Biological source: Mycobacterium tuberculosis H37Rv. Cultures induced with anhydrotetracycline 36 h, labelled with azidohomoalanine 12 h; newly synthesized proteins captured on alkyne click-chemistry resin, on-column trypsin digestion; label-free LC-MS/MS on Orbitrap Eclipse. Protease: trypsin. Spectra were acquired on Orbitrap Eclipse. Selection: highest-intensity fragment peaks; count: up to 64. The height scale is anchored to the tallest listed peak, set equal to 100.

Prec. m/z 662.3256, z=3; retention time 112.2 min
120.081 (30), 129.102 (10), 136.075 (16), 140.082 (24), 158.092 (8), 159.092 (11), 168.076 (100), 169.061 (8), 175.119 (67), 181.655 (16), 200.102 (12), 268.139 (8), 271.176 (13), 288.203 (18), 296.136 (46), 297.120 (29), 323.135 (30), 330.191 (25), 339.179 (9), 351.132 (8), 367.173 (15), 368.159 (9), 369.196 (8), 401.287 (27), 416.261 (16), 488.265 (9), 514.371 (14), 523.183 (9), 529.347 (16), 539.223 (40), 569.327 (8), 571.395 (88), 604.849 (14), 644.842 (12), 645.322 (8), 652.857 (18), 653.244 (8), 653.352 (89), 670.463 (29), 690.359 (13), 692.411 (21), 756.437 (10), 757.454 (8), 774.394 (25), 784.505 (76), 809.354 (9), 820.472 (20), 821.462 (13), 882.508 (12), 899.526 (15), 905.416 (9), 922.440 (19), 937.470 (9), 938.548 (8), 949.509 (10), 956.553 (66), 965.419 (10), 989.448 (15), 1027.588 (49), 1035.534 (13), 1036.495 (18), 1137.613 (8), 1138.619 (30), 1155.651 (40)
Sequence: RM(ox)IATTC(cam)DAEQYLAAVR
Confidence in the match: probable, 90%
Modifications: oxidation on M2 and carbamidomethylation on C7; Chemical formula: C82H137N25O28S2; Theoretical neutral mass: 1983.9506 Da; Precursor error: +2.2 ppm; Matched intensity: 14%; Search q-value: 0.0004; Protein match: Conserved protein (Rv0455c, O53740); Position in protein: 41-57; Protein's organism: Mycobacterium tuberculosis; Precursor neutral mass: 1983.955 Da; Order not fixed by the main ion series: R1-A4, C7-D8, A14-V16
Ions assigned:
120.081 30 ?
129.102 10 ?
136.075 16 Imm-Y
140.082 24 ?
158.092 8 y1-NH3
159.092 11 ?
168.076 100 ?
169.061 8 ?
175.119 67 y1
181.655 16 ?
200.102 12 ?
268.139 8 ?
271.176 13 ?
288.203 18 ?
296.136 46 ?
297.120 29 ?
323.135 30 ?
330.191 25 ?
339.179 9 ?
351.132 8 ?
367.173 15 ?
368.159 9 ?
369.196 8 ?
401.287 27 ?
416.261 16 y4
488.265 9 b4
514.371 14 ?
523.183 9 ?
529.347 16 y5
539.223 40 ?
569.327 8 ?
571.395 88 ?
604.849 14 ?
644.842 12 ?
645.322 8 ?
652.857 18 ?
653.244 8 ?
653.352 89 ?
670.463 29 ?
690.359 13 b6
692.411 21 y6
756.437 10 ?
757.454 8 ?
774.394 25 ?
784.505 76 ?
809.354 9 ?
820.472 20 y7
821.462 13 ?
882.508 12 ?
899.526 15 ?
905.416 9 ?
922.440 19 ?
937.470 9 ?
938.548 8 ?
949.509 10 y8
956.553 66 ?
965.419 10 b8
989.448 15 ?
1027.588 49 ?
1035.534 13 ?
1036.495 18 ?
1137.613 8 ?
1138.619 30 ?
1155.651 40 ?